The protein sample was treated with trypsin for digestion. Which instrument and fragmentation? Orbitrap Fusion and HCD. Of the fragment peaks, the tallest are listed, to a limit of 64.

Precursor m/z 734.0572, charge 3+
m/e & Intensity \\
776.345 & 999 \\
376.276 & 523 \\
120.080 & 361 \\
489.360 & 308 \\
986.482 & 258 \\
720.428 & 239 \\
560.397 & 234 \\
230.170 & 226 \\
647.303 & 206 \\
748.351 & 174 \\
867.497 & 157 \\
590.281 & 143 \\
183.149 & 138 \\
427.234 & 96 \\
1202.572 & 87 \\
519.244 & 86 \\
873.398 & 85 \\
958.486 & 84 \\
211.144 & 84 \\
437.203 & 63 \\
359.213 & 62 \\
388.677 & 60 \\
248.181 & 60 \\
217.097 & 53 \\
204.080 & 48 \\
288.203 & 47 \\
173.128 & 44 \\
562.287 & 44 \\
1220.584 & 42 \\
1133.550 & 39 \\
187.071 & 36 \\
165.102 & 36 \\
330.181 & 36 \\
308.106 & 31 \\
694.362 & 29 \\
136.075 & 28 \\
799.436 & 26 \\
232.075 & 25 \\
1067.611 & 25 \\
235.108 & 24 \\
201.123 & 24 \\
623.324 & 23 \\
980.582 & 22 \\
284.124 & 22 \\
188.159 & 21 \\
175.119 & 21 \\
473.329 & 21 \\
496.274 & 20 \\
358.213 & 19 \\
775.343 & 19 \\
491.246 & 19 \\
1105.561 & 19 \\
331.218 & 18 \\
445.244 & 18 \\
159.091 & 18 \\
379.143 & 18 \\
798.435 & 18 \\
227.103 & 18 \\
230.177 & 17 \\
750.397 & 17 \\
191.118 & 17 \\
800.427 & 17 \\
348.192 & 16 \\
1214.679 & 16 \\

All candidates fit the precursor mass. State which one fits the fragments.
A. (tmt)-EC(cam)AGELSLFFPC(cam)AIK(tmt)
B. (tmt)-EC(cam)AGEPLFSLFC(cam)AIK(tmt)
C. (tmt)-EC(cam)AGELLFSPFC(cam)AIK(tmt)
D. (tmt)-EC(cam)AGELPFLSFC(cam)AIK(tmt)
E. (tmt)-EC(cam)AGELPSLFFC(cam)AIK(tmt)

Candidate B: (tmt)-EC(cam)AGEPLFSLFC(cam)AIK(tmt). b and y ions with a match: 9 for A, 17 for B, 10 for C, 14 for D and 12 for E.

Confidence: 0.99
Assigned peaks:
  120.080 Imm-F
  173.128 internal SL-CO
  183.149 internal PL-CO
  187.071 internal GE
  201.123 internal SL
  204.080 internal C(cam)A-CO
  211.144 internal PL
  217.097 internal FS-H2O
  227.103 internal EP
  230.170 intact tag
  232.075 internal C(cam)A
  235.108 internal FS
  284.124 internal GEP
  308.106 internal FC(cam)
  330.181 internal LFS-H2O
  331.218 a1
  348.192 internal LFS
  358.213 internal PLF
  359.213 b1
  376.276 y1
  379.143 internal FC(cam)A
  445.244 internal PLFS
  489.360 y2
  491.246 a2
  519.244 b2
  560.397 y3
  562.287 a3
  590.281 b3
  647.303 b4
  720.428 y4
  748.351 a5
  776.345 b5
  867.497 y5
  873.398 b6
  958.486 a7
  980.582 y6
  986.482 b7
  1067.611 y7
  1105.561 a8
  1133.550 b8
  1202.572 b9-H2O
  1214.679 y8
  1220.584 b9